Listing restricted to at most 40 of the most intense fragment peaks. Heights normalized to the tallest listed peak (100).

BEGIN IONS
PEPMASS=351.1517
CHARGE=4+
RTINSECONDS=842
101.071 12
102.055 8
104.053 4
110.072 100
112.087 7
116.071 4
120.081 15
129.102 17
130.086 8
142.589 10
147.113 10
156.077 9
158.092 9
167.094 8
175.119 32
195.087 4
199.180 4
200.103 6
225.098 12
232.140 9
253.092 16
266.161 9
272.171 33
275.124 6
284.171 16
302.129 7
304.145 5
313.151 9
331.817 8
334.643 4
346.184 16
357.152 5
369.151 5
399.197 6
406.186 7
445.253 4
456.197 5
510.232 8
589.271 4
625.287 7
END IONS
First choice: M(ox)NFSHGSPEDHK 90%
Mods: oxidation on M1 | Elemental formula: C58H84N18O21S | Calculated monoisotopic mass: 1400.5779 Da | Mass error: -0.2 ppm | Backbone bonds with an ion: 5 of 11 | Precursor neutral mass: 1400.578 Da
Matched peaks: 102.055 -> immonium E, 104.053 -> immonium M, 110.072 -> immonium H, 120.081 -> immonium F, 129.102 -> y1-H2O, 130.086 -> y1-NH3, 142.589 -> y2^2+, 147.113 -> y1, 167.094 -> internal HG-CO, 195.087 -> internal HG, 200.103 -> y3^2+, 225.098 -> internal SH, 253.092 -> internal DH, 266.161 -> y2-H2O, 284.171 -> y2, 304.145 -> y5-H2O^2+, 313.151 -> y5^2+, 331.817 -> y9^3+, 369.151 -> internal SHGS, 399.197 -> y3, 510.232 -> y4-H2O, 625.287 -> y5

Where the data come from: Digestion: trypsin. Note that the data were acquired on Q Exactive HF with HCD fragmentation.